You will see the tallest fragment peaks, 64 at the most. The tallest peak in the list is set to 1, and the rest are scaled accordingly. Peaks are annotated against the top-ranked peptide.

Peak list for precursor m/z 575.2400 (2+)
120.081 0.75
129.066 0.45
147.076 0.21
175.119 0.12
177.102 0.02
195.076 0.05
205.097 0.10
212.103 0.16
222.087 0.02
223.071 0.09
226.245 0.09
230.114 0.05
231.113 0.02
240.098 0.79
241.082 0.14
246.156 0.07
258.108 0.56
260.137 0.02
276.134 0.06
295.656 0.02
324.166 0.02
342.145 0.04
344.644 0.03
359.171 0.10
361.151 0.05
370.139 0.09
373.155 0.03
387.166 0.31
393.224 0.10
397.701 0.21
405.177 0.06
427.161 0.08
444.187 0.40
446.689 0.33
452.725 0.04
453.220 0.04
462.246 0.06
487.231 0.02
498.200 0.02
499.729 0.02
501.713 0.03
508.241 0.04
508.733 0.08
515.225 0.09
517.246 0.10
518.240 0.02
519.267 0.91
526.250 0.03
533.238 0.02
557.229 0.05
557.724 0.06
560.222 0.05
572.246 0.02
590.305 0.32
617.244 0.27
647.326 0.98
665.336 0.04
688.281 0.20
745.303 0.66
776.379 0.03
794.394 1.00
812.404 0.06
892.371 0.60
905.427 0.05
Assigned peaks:
- 120.081: Imm-F
- 129.066: int. GA
- 175.119: y_1
- 177.102: int. FG-CO
- 205.097: int. FG
- 230.114: a_2
- 240.098: b_2-H2O
- 241.082: b_2-NH3
- 246.156: y_2
- 258.108: b_2
- 260.137: y_5-H3PO4++
- 276.134: int. QF
- 295.656: y_6-H3PO4++
- 324.166: y_7-H3PO4++
- 344.644: y_6++
- 373.155: y_7++
- 387.166: b_3-H2O
- 393.224: y_3
- 397.701: y_8-H3PO4++
- 405.177: b_3
- 444.187: b_4-H2O
- 446.689: y_8++
- 462.246: y_4-H3PO4
- 501.713: y_9-H2O++
- 515.225: b_5-H2O
- 519.267: y_5-H3PO4
- 526.250: parent-H3PO4++
- 533.238: b_5
- 560.222: y_4
- 572.246: b_6-H2O
- 590.305: y_6-H3PO4
- 617.244: y_5
- 647.326: y_7-H3PO4
- 688.281: y_6
- 745.303: y_7
- 794.394: y_8-H3PO4
- 892.371: y_8
Top candidate: EQFGAGS[+79.9663]FAR (0.99)
Modified residues: phosphorylation on S7
Formula: C47H69N14O18P
Calculated mass: 1148.4652 Da
Matched intensity: 86%
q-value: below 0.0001
Stretches of unproven order: E1-Q2

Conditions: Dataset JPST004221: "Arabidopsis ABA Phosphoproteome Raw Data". Sample organism: Arabidopsis thaliana. enzyme=trypsin. Instrument: Q Exactive (fragmentation by HCD).